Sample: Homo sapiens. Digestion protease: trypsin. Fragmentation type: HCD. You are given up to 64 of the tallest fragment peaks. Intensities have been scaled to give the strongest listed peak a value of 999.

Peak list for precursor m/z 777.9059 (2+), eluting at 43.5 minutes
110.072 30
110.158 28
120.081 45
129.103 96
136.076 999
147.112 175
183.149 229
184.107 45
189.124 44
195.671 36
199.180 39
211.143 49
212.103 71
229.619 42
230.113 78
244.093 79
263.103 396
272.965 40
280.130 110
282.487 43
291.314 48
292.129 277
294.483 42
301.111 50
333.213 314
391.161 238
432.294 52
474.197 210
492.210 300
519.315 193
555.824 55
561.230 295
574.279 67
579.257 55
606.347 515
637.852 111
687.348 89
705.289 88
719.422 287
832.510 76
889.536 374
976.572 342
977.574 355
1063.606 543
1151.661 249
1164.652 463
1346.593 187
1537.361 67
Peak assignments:
- y1-H2O, 129.103
- immonium Y, 136.076
- y1, 147.112
- internal QT-H2O, 212.103
- internal QT, 230.113
- b2, 263.103
- internal YQ, 292.129
- y3, 333.213
- b3, 391.161
- b4-H2O, 474.197
- b4, 492.210
- y5, 519.315
- b5-H2O, 561.230
- y6, 606.347
- y13-H2O++, 637.852
- b7-H2O, 705.289
- y7, 719.422
- y8, 832.510
- y9, 889.536
- y10, 976.572
- y10 M+1, 977.574
- y11, 1063.606
- y12, 1164.652
Putative peptide: [+42.0106]-GYQTSSGLISSVSVK (prob. 99%)
Modifications: acetylation on the N-terminus
Molecular formula: C67H111N17O25
Error: +2.3 ppm
Intensity explained: 79%
Protein match: P2X purinoceptor 1 (P2RX1, P51575)
Protein positions: 54-68
Precursor neutral mass: 1553.797 Da